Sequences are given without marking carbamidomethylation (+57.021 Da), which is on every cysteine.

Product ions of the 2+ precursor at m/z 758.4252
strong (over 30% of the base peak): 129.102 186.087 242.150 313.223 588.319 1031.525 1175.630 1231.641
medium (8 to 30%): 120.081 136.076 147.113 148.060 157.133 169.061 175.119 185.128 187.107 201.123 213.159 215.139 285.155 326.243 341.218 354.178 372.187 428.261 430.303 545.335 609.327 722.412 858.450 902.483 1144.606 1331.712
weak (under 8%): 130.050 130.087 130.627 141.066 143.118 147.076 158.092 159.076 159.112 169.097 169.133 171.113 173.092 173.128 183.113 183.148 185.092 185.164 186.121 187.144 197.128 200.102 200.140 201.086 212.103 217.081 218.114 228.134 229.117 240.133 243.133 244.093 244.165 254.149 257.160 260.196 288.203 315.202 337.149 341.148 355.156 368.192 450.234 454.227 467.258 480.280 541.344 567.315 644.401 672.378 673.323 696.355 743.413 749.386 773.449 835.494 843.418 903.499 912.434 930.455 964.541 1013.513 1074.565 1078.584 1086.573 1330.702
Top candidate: LAGVPNELIEFSVK
Match confidence: firm
PTMs: none
Matched intensity: 45%
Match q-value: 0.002
Order taken from the database: L1-A2, F11-V13
Peaks accounted for:
147.113 y(1)
480.280 y(4)
609.327 y(5)
722.412 y(6)
835.494 y(7)
964.541 y(8)
1078.584 y(9)
1175.630 y(10)
588.319 y(10)++
1331.712 y(12)
185.128 b(2)
242.150 b(3)
341.218 b(4)
129.102 y(1)-H2O
130.087 y(1)-NH3
315.202 y(3)-H2O
157.133 a(2)
313.223 a(4)
228.134 int(AGV)
254.149 int(GVP)
341.148 int(PNE)
368.192 int(GVPN)
454.227 int(PNEL)
567.315 int(PNELI)
696.355 int(PNELIE)
120.081 imm. F

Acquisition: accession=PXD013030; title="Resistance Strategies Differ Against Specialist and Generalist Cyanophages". Digestion was done with trypsin. The fragmentation method was HCD, and the measurements were made on Q Exactive.